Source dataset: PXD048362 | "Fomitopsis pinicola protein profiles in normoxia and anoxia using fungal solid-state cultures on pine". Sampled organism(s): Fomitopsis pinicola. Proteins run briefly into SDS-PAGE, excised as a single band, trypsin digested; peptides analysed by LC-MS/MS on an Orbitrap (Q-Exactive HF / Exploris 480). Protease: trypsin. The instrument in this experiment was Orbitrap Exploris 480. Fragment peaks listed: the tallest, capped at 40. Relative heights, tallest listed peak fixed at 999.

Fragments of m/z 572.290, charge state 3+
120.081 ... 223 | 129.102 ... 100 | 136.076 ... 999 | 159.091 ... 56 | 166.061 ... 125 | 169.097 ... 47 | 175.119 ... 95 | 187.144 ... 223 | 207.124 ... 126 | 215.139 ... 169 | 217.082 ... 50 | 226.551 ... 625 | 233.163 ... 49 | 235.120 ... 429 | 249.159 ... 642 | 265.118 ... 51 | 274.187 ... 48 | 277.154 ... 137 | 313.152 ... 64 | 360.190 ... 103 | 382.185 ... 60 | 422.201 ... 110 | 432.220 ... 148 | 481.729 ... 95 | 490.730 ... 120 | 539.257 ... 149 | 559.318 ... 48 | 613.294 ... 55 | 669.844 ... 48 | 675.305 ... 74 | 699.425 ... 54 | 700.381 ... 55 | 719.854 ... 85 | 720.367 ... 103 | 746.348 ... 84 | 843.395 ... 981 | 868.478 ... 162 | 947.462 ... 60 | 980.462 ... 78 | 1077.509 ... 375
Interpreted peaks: 136.076 = immonium Y, 843.395 = y8, 249.159 = a2, 235.120 = internal PH, 1077.509 = y10, 187.144 = internal TL-CO, 120.081 = immonium F, 215.139 = internal TL, 539.257 = y10++, 432.220 = y4, 277.154 = b2, 207.124 = internal PH-CO, 490.730 = y9++, 422.201 = y8++, 360.190 = b3-H2O, 481.729 = y9-H2O++, 175.119 = y1, 719.854 = y13++, 746.348 = y7, 980.462 = y9, 675.305 = y6, 382.185 = internal FPH, 265.118 = y5-H2O++, 169.097 = internal PA
Likeliest peptide: LYTLFPHPAQDAGER, 99%
Formula: C78H115N21O23 | Calculated monoisotopic mass: 1713.8475 Da | Matched intensity: 77% | Bonds covered: 8 of 14 | Neutral mass: 1713.848 Da | Order taken from the database: L1-Y2, T3-F5, Q10-D11, A12-E14